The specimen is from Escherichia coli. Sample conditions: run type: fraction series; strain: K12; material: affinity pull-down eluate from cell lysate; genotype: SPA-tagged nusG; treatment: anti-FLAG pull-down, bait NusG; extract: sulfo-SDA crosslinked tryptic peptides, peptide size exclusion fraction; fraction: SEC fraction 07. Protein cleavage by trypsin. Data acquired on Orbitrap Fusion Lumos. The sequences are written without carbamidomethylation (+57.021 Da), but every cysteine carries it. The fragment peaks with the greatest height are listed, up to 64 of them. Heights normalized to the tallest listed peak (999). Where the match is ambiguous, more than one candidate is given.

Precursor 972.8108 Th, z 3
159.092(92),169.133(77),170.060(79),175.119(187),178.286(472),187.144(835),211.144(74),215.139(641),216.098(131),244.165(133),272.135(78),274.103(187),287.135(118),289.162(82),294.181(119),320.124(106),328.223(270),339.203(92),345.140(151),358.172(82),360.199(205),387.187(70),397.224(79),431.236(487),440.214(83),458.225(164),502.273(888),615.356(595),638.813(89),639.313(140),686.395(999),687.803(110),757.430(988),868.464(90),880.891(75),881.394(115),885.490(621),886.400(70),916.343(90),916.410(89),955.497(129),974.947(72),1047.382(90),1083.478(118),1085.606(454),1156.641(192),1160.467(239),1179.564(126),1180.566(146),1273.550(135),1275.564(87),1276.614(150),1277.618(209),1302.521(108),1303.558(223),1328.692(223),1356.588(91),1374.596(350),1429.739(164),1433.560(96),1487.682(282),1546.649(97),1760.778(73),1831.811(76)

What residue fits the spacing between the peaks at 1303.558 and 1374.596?
Subtraction gives 71.038, which matches the residue mass of alanine (A) (71.037).

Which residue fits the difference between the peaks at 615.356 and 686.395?
Between the peaks lies a gap of 71.039, matching alanine (A), for which the residue mass is 71.037.

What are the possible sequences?
TLLMDEQDHGYALTGDALSQAAIAAANR
Conf.: 0.99

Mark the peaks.
175.119  y1
187.144  a2
215.139  b2
216.098  internal-SQ
272.135  y2-NH3
274.103  internal-TGD
287.135  internal-SQA
289.162  y2
328.223  b3
345.140  internal-TGDA
358.172  internal-SQAA
360.199  y3
387.187  internal-LTGD
431.236  y4
502.273  y5
615.356  y6
686.395  y7
687.803  b12^2+
757.430  y8
868.464  y9-NH3
880.891  b16^2+
881.394  b16^2+ isotope
885.490  y9
916.410  b17^2+
955.497  y10-NH3
1083.478  b9
1085.606  y11
1156.641  y12
1275.564  a11
1303.558  b11
1328.692  y14
1356.588  b12-H2O
1374.596  b12
1429.739  y15
1487.682  b13
1760.778  b16
1831.811  b17

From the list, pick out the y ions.
y1, y2, y3, y4, y5, y6, y7, y8, y9, y11, y12, y14 and y15.

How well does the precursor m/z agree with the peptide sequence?
Theory gives m/z 972.8101; the error is then +0.8 ppm.

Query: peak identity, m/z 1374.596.
m/z 1374.596 is assigned as b12, that is, the first 12 residues (TLLMDEQDHGYA), charge 1+.

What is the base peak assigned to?
The signal at m/z 686.395 corresponds to y7, namely the last 7 residues (AIAAANR), charge 1+.